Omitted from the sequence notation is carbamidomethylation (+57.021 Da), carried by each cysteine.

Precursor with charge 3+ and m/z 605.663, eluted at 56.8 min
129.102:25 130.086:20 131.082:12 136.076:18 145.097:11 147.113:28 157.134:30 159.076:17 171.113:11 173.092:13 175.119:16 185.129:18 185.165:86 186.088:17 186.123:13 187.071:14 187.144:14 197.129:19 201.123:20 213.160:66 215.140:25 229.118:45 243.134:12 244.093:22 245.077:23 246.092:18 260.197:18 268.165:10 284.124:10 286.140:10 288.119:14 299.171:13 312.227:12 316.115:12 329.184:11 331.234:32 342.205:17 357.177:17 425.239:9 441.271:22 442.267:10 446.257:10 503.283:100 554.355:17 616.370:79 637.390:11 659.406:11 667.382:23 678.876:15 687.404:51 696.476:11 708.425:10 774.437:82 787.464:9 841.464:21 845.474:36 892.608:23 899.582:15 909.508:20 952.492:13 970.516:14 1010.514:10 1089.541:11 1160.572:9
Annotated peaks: 129.102 y1-H2O, 130.086 y1-NH3, 131.082 internal AS-CO, 145.097 internal TA-CO, 147.113 y1, 157.134 internal AL-CO, 159.076 internal AS, 171.113 internal LG, 173.092 internal TA, 185.129 internal AL, 185.165 a2, 187.071 internal AD, 187.144 internal LT-CO, 197.129 internal LT-H2O, 201.123 internal VE-CO, 213.160 b2, 215.140 internal LT, 229.118 internal VE, 243.134 internal EL, 244.093 internal GDA, 245.077 internal DE, 260.197 y2, 286.140 internal LGD, 288.119 internal TAD, 312.227 b3, 316.115 internal ADE, 329.184 internal SALG, 331.234 y3, 342.205 internal VEL, 357.177 internal ALGD, 441.271 b4, 446.257 y4, 503.283 y5, 554.355 b5, 616.370 y6, 637.390 b6-H2O, 687.404 y7, 708.425 b7-H2O, 774.437 y8, 841.464 b8, 845.474 y9, 952.492 b9-H2O, 970.516 b9, 1089.541 y11, 1160.572 y12
Proposed peptide: LVVELTADEASALGDALK
Chance of being right: 99%
Mods: none
Calculated mass: 1813.9673 Da
Share of listed intensity explained: 81%
Bond coverage: 16 of 17
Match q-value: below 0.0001
Protein match: DUF3117 domain-containing protein (FRAAL6096, Q0RCV4)
Protein positions: 20-37
Protein's organism: Frankia alni
Residues the ladder does not order: L1-V2

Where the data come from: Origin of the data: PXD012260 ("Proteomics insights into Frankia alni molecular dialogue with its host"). Derived from Frankia alni ACN14a. The sample: strain: ACN14a. Protease: trypsin. The spectra were recorded on Q Exactive.